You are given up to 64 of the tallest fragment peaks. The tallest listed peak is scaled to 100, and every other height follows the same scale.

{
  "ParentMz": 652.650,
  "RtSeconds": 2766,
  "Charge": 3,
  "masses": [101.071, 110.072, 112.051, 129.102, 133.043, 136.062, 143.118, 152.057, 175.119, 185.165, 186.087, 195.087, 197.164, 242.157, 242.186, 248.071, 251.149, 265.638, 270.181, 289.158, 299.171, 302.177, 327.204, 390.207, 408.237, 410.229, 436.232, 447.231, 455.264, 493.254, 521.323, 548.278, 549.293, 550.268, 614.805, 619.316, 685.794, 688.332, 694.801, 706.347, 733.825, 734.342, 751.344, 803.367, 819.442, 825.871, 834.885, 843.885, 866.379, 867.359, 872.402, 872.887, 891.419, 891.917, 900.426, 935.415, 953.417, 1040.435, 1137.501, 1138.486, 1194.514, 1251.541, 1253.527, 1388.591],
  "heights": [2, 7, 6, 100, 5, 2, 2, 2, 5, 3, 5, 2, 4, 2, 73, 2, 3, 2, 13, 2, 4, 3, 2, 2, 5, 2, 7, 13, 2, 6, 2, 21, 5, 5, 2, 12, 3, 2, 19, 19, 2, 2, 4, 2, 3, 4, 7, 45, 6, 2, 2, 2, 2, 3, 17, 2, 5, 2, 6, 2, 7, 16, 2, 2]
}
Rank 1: [Carbamidomethyl]-VLGQLHGGPSSC[Carbamidomethyl]SATGTNR - moderate
Neutral mass: 1954.928 Da
Assignments: 175.119 [y1 +R], 289.158 [y2 +N], 390.207 [y3 +T], 447.231 [y4 +G], 548.278 [y5 +T], 619.316 [y6 +A], 706.347 [y7 +S], 866.379 [y8 +C[Carbamidomethyl]], 953.417 [y9 +S], 1040.435 [y10 +S], 1137.501 [y11 +P], 1194.514 [y12 +G], 1251.541 [y13 +G], 1388.591 [y14 +H], 694.801 [y14++], 751.344 [y15++ +L], 843.885 [y17++ +GQ], 900.426 [y18++ +L], 270.181 [b2 +[Carbamidomethyl]-VL], 327.204 [b3 +G], 455.264 [b4 +Q], 819.442 [b8], 410.229 [b8++], 891.419 [b18++], 265.638 [y5-H2O++], 688.332 [y7-H2O], 935.415 [y9-H2O], 685.794 [y14-H2O++], 834.885 [y17-H2O++], 891.917 [y18-NH3++], 825.871 [b17-NH3++], 129.102 [a1], 242.186 [a2], 186.087 [internal GQ], 195.087 [internal HG], 248.071 [internal SC[Carbamidomethyl]], 251.149 [internal LH], 299.171 [internal LGQ], 436.232 [internal GQLH], 101.071 [imm. Q], 110.072 [imm. H], 133.043 [imm. C(cam)]

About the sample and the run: The sample derives from Homo sapiens. Sample conditions: material: CD4+ T helper cells (TH0 culture); treatment: no UV crosslinking; extract: oligo-dT RNA interactome capture eluate, RNase treated. Proteins were digested with trypsin. The mass spectrometer used was Q Exactive HF, with HCD as the fragmentation method.